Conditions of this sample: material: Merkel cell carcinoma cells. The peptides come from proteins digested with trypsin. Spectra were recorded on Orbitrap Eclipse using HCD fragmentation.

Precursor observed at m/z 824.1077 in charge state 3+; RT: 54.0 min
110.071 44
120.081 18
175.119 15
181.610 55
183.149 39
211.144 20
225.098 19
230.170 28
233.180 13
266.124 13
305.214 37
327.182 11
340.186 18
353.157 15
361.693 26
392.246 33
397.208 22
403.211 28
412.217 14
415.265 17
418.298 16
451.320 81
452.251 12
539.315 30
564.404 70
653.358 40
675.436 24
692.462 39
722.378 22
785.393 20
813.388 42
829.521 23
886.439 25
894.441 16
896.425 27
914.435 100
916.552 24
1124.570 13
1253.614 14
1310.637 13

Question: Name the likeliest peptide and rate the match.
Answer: (+304.21)-SFNC(+57.02)TPIEGMLSHQLK(+304.21)
Est. probability: 0.99
Alternatives: -

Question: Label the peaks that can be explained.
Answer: 110.071: immonium H; 120.081: immonium F; 183.149: int. PI-CO; 211.144: int. PI; 225.098: int. SH; 266.124: int. HQ; 305.214: cleaved tag; 340.186: int. PIE; 353.157: int. SHQ; 392.246: b1+; 397.208: int. PIEG; 415.265: y4++; 451.320: y1+; 539.315: b2+; 564.404: y2+; 653.358: b3+; 675.436: y3-NH3+; 692.462: y3+; 785.393: a4+; 813.388: b4+; 829.521: y4+; 886.439: a5+; 896.425: b5-H2O+; 914.435: b5+; 916.552: y5+; 1124.570: b7+; 1253.614: b8+; 1310.637: b9+

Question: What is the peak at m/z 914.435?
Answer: m/z 914.435 corresponds to b5+, i.e. the first 5 residues (SFNCT), charge 1+.